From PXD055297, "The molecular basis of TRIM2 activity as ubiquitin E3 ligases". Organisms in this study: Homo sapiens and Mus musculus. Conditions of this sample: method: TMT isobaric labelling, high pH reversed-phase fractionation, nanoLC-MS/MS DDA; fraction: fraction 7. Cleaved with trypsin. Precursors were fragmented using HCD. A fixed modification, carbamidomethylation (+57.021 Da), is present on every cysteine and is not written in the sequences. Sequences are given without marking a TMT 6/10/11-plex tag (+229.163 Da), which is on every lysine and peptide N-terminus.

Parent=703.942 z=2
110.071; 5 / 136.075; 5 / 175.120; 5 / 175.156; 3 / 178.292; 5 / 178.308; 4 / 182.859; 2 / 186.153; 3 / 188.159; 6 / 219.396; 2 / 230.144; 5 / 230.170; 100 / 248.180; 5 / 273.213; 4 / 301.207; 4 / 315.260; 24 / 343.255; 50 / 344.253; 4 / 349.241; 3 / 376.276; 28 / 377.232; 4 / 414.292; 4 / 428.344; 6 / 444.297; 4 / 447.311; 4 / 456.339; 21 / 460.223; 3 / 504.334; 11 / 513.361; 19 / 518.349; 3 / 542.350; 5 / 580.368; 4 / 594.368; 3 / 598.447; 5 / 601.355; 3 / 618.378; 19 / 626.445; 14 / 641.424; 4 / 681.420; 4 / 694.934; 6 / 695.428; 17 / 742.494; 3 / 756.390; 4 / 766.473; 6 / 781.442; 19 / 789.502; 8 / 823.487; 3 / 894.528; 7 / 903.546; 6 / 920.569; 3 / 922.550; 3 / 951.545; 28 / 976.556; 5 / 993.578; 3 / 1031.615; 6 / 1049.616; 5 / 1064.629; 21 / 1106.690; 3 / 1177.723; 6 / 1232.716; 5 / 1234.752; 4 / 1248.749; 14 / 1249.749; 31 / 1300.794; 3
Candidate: LIGLYNQK - 99%
Mods: only the fixed ones; Elemental formula: C60[13C]8H113N13[15N]2O16; Calculated monoisotopic mass: 1405.8699 Da; Bond coverage: 7 of 7; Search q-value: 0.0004; Residues the ladder does not order: none
Peak annotations: 230.170 (intact tag); 343.255 (b1); 376.276 (y1); 951.545 (y6); 315.260 (a1); 456.339 (b2); 1064.629 (y7); 781.442 (y4); 513.361 (b3); 618.378 (y3); 695.428 (p-NH3^2); 626.445 (b4); 504.334 (y2); 789.502 (b5); 894.528 (y5); 428.344 (a2); 694.934 (p-H2O^2); 903.546 (b6); 1031.615 (b7); 136.075 (imm(Y)); 598.447 (a4); 601.355 (y3-NH3)